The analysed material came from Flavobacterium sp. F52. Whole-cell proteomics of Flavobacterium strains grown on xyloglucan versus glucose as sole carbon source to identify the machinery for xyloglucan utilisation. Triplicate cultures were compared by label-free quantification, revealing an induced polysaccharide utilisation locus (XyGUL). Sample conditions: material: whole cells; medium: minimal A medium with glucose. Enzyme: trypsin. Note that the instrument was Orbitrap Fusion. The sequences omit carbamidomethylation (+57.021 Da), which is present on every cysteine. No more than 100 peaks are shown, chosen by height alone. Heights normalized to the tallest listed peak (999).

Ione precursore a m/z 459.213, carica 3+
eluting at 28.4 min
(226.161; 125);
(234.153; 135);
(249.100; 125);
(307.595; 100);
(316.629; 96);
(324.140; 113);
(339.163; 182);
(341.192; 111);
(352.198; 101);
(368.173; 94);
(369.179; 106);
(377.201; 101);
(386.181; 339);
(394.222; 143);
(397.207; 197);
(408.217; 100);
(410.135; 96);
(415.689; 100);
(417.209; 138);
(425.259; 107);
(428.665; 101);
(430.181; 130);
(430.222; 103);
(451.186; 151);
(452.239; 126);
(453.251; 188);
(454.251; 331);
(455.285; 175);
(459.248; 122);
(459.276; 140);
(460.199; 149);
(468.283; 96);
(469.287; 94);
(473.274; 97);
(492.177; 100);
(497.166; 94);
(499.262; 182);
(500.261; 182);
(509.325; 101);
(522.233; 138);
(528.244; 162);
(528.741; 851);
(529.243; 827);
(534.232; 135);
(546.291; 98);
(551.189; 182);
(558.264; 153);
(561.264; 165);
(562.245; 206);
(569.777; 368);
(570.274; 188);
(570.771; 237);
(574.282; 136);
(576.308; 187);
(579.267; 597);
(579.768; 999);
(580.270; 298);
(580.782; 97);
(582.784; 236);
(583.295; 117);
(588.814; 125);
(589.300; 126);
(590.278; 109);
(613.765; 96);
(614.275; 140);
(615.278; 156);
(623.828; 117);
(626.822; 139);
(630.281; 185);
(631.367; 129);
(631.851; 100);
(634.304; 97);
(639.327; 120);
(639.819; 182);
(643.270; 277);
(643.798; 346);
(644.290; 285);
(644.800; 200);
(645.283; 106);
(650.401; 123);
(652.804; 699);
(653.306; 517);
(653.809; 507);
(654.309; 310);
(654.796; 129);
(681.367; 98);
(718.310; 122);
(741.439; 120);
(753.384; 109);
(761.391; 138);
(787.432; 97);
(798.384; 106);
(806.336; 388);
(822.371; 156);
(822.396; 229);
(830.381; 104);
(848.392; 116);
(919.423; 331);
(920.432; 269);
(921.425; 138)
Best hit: AFTHLYDMYSK
Confidence in the match: 0.99
Molecular formula: C64H90N14O18S; Calculated monoisotopic mass: 1374.6278 Da; Bond coverage: 9 of 10; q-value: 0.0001; Observed mass: 1374.617 Da
Fragment assignments:
528.741  y8++
529.243  y8++ 13C
652.804  y10++
579.267  y9++
653.306  y10++ 13C
653.809  y10++ 13C2
806.336  y6
643.798  y10-H2O++
386.181  internal FTH
919.423  y7
654.309  y10++ 13C3
644.290  y10-NH3++
643.270  y5
920.432  y7 13C
397.207  y3
499.262  internal FTHL
528.244  y4
615.278  b10++
848.392  b7
830.381  b7-H2O
352.198  internal THL
415.689  b7-H2O++
410.135  internal YDM
368.173  internal FTH-H2O
497.166  internal DMYS